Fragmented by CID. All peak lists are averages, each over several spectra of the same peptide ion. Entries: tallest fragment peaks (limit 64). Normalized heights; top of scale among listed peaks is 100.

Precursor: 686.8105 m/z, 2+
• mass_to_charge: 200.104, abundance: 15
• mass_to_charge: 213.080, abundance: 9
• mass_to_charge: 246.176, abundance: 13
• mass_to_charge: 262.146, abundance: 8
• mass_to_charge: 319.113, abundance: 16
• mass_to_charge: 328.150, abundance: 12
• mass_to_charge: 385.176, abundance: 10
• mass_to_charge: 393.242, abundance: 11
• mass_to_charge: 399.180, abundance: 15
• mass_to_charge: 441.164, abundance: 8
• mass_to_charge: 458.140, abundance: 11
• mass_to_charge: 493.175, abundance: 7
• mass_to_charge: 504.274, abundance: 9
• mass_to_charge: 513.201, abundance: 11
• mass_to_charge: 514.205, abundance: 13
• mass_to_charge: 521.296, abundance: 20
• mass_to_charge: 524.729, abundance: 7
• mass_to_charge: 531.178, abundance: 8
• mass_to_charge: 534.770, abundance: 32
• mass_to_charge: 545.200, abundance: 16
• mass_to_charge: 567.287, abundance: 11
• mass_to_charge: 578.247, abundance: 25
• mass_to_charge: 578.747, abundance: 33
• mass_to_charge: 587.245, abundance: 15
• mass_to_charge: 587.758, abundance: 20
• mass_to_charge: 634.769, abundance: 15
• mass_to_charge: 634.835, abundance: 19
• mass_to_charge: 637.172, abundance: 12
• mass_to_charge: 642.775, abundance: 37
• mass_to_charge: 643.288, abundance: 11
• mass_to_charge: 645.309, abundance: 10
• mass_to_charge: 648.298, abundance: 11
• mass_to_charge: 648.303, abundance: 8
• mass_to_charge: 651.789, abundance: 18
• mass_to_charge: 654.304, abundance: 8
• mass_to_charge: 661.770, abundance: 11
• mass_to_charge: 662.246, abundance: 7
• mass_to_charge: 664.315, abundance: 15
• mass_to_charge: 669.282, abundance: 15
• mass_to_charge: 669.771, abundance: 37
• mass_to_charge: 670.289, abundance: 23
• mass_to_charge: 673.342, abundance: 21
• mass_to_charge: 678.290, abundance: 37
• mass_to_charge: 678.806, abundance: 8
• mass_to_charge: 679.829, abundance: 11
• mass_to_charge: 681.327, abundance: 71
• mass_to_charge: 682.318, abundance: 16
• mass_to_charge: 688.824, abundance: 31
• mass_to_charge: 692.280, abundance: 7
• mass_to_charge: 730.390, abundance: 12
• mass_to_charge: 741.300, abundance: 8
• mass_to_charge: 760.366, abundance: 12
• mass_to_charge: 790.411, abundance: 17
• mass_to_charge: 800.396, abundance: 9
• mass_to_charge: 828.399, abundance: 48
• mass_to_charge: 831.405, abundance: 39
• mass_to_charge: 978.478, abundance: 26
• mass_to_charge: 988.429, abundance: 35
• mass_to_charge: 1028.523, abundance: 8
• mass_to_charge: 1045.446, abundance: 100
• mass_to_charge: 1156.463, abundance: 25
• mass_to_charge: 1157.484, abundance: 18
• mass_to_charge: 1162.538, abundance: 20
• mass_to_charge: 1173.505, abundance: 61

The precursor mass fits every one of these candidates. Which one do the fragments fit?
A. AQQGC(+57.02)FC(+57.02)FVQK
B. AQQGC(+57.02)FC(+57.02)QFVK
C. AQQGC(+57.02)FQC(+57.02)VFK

Answer: B, AQQGC(+57.02)FC(+57.02)QFVK. b and y ions matched to peaks: 12 for A, 14 for B and 12 for C.

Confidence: 0.99
Annotated peaks: {"200.104": "b2", "246.176": "y2", "328.150": "b3", "385.176": "b4", "393.242": "y3", "493.175": "internal QGC(+57.02)F", "504.274": "y4-17", "521.296": "y4", "545.200": "b5", "578.747": "y9-17^2+", "587.245": "y9^2+", "642.775": "y10-17^2+", "664.315": "y5-17", "678.290": "p-17^2+", "681.327": "y5", "692.280": "b6", "828.399": "y6", "988.429": "y7", "1045.446": "y8", "1156.463": "y9-17", "1157.484": "y9-17 iso1", "1173.505": "y9"}